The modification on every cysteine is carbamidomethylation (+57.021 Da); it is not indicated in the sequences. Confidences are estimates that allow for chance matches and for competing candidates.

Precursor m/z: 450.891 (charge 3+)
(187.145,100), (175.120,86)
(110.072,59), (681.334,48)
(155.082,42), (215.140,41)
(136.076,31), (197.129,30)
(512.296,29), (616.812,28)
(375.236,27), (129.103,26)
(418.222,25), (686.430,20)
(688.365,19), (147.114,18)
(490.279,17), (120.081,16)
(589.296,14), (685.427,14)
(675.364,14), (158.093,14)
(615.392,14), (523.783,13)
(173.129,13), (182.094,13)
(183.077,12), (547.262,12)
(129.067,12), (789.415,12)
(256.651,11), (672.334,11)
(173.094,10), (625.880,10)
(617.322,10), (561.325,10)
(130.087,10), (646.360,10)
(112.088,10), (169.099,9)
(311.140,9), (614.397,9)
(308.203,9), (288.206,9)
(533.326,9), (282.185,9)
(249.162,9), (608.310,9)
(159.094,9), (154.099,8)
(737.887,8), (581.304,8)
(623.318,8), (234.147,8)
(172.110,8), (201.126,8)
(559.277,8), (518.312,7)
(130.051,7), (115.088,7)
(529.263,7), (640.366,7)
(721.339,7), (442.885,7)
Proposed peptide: RLYGANEEGWR (secure, 99%)
Modifications: none | Molecular formula: C59H87N19O18 | Matched intensity: 20% | Bonds covered: 6 of 10 | From protein: Cathepsin L2 (CTSV, O60911) | Position in protein: 38-48 | Organism: Homo sapiens | Observed mass: 1349.651 Da
Assignments: 175.120 = y1+ +R; 418.222 = y3+ +GW; 547.262 = y4+ +E; 490.279 = b4+; 561.325 = b5+ +A; 675.364 = b6+ +N; 158.093 = y1-NH3+; 112.088 = imm(R-NH3); 136.076 = imm(Y); 159.094 = imm(W)

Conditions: The sample material stems from Homo sapiens. The sample: material: integrin adhesion complexes from keratinocytes; time: 72 h culture; extract: DTBP-crosslinked integrin adhesion complex isolation, in-gel trypsin digestion. The proteins had been digested by trypsin. Instrument of acquisition: Q Exactive HF.